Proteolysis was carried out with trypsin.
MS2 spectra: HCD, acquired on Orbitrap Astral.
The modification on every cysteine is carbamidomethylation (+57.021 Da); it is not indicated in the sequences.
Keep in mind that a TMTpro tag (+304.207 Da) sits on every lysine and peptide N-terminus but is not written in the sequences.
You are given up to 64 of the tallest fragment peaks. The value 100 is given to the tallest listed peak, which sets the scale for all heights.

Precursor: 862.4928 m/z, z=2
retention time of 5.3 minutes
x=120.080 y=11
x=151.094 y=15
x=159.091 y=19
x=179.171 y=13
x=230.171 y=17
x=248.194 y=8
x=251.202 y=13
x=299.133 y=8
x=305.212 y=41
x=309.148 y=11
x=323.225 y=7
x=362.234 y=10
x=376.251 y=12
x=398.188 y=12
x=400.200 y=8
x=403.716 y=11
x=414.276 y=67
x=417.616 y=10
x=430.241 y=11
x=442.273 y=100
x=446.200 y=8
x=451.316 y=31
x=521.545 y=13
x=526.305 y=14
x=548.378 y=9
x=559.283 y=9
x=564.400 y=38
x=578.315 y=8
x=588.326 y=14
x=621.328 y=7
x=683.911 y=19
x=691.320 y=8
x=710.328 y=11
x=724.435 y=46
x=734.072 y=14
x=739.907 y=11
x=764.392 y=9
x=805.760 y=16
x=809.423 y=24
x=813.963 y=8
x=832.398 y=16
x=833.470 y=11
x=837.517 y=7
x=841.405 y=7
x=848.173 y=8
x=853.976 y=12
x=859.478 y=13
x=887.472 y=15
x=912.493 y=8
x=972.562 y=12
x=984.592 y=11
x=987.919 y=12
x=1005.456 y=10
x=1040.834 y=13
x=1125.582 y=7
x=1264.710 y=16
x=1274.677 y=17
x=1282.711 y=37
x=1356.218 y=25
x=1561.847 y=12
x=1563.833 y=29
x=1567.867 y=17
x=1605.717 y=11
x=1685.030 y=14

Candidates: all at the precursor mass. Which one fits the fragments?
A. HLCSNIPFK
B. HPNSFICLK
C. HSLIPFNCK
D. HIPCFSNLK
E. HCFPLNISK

Chosen: B (HPNSFICLK).

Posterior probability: 0.99
Peak assignments: b1 at 442.27, a1 at 414.28, y3 at 724.44, whole tag at 305.21, y2 at 564.40, y8 at 1282.71, y1 at 451.32, y8-H2O at 1264.71, b5 at 887.47, a5 at 859.48, precursor-NH3++ at 853.98, Imm-F at 120.08, y5 at 984.59, int. PNSFI at 559.28, int. PNS at 299.13, int. PNSF at 446.20, y4 at 837.52